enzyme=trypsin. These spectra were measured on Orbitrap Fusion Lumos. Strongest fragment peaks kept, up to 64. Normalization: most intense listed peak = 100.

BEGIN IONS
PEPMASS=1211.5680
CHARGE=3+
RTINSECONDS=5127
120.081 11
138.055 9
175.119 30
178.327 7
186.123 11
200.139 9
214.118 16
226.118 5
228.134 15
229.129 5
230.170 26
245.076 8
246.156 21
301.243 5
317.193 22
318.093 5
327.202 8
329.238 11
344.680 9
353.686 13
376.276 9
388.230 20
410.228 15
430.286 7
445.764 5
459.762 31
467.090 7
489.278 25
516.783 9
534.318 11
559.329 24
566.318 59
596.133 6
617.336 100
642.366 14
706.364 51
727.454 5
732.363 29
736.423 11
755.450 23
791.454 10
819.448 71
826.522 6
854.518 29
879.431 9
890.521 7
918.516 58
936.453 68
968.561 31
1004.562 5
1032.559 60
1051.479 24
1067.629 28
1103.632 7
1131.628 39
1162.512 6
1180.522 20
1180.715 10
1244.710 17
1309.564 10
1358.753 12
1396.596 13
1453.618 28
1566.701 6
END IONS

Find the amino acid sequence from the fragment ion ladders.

The precursor is at m/z 1211.5680, its charge is 3+, and its neutral mass is 3631.682 Da.

y series, C-terminal end first, starting from the mass of water plus a proton (19.018):
y1 175.119: +156.101 = R
y2 246.156: +71.037 = A
y3 317.193: +71.037 = A
y4 388.230: +71.037 = A
y5 489.278: +101.048 = T
y(n) 617.336: +128.058 = a gap that may be Q, or A + G (this step gives no order)
y(n) 732.363: +115.027 = D
y(n) 879.431: +147.068 = F
y(n) 936.453: +57.022 = G
y(n) 1051.479: +115.026 = D
y(n) 1180.522: +129.043 = E
y(n) 1309.564: +129.042 = E
y(n) 1396.596: +87.032 = S
y(n) 1453.618: +57.022 = G
y(n) 1566.701: +113.083 = L/I
From the last y ion up to MH+: 2065.99 = a gap, left open

b series, reading in from the N-terminus, initial value a proton (1.007):
b1 329.238: +328.231 = V with the terminal +229.16
b2 430.286: +101.048 = T
b3 559.329: +129.043 = E
b4 706.364: +147.035 = M(+15.99)
b5 819.448: +113.084 = L/I
b6 918.516: +99.068 = V
b7 1032.559: +114.043 = N
b8 1131.628: +99.069 = V
b9 1244.710: +113.082 = L/I
b10 1358.753: +114.043 = N

Given the precursor mass, the b ion at 1358.753 and the y ion at 1566.701 break bonds that are 708.24 apart: a gap, left open

Putting the steps together: (tmt)-VTEM(ox)LVNVLN[708.24 Da]LGSEEDGFD[128.058 Da]TAAAR. This is not a full sequence. L = Leu or Ile.

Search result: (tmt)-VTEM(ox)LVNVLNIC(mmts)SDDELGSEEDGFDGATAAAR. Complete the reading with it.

708.24: IC(mmts)SDDE, 708.209 by calculation
128.058: GA, 128.059 by calculation
Whole peptide: calculated 3631.653 Da, measured 3631.682.

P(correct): 90%
Labelled peaks: 175.12 -> y(1), 246.16 -> y(2), 317.19 -> y(3), 388.23 -> y(4), 489.28 -> y(5), 617.34 -> y(7), 732.36 -> y(8), 879.43 -> y(9), 936.45 -> y(10), 1051.48 -> y(11), 1180.52 -> y(12), 1309.56 -> y(13), 1396.60 -> y(14), 1453.62 -> y(15), 1566.70 -> y(16), 329.24 -> b(1), 430.29 -> b(2), 559.33 -> b(3), 706.36 -> b(4), 819.45 -> b(5), 918.52 -> b(6), 1032.56 -> b(7), 1131.63 -> b(8), 1244.71 -> b(9), 1358.75 -> b(10), 229.13 -> y(2)-17, 1162.51 -> y(12)-18, 642.37 -> b(4)-64, 755.45 -> b(5)-64, 854.52 -> b(6)-64, 968.56 -> b(7)-64, 1067.63 -> b(8)-64, 1180.72 -> b(9)-64, 301.24 -> a(1), 791.45 -> a(5), 890.52 -> a(6), 1004.56 -> a(7), 1103.63 -> a(8), 186.12 -> VN-28 internal, 200.14 -> LN-28 internal, 214.12 -> VN internal, 228.13 -> LN internal, 245.08 -> DE internal, 318.09 -> SDD internal, 327.20 -> LVN internal, 467.09 -> C(mmts)SDD internal, 120.08 -> F immonium, 230.17 -> whole tag